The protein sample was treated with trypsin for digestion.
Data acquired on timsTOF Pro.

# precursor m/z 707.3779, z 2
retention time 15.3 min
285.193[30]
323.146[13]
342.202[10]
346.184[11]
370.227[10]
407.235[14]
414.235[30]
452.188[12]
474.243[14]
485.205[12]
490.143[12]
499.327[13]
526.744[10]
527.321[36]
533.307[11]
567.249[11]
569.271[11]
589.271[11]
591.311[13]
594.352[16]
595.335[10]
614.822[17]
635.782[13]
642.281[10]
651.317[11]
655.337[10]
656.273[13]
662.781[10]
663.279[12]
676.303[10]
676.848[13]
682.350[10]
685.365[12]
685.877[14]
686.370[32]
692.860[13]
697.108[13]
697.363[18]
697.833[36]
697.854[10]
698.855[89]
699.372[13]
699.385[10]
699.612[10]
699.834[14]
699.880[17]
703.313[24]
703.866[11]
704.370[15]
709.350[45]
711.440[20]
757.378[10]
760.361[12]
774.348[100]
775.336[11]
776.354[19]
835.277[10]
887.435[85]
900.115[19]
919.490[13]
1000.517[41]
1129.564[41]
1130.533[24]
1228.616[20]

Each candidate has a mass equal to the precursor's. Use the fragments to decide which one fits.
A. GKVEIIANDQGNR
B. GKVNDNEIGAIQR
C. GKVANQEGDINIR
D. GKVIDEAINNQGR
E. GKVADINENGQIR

Which one? A, GKVEIIANDQGNR. The b and y ion matches total 13 for A, 4 for B, 4 for C, 5 for D and 4 for E.

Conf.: 0.99
Assigned peaks: 285.193 = b3, 342.202 = int(VEI), 346.184 = y3, 414.235 = b4, 474.243 = y4, 499.327 = a5, 527.321 = b5, 589.271 = y5, 614.822 = y11 2+, 703.313 = y6, 711.440 = b7, 774.348 = y7, 887.435 = y8, 1000.517 = y9, 1129.564 = y10